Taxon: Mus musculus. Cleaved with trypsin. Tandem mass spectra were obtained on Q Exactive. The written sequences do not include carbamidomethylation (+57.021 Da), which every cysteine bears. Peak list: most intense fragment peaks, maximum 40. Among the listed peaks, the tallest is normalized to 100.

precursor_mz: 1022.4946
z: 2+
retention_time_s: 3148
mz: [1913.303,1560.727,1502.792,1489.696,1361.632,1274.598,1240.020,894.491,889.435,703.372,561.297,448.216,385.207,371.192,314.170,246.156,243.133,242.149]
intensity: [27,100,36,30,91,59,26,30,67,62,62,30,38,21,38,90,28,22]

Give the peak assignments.
* 246.156 = y2
* 448.216 = y4
* 561.297 = y5
* 703.372 = y7
* 889.435 = y9
* 1274.598 = y12
* 1361.632 = y13
* 1489.696 = y14
* 1560.727 = y15
* 243.133 = b2
* 314.170 = b3
* 385.207 = b4
* 242.149 = AAV internal
* 371.192 = EAAV internal

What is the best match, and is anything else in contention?
LEAAVAQSEQQGEAALSDAR
Probability: 0.90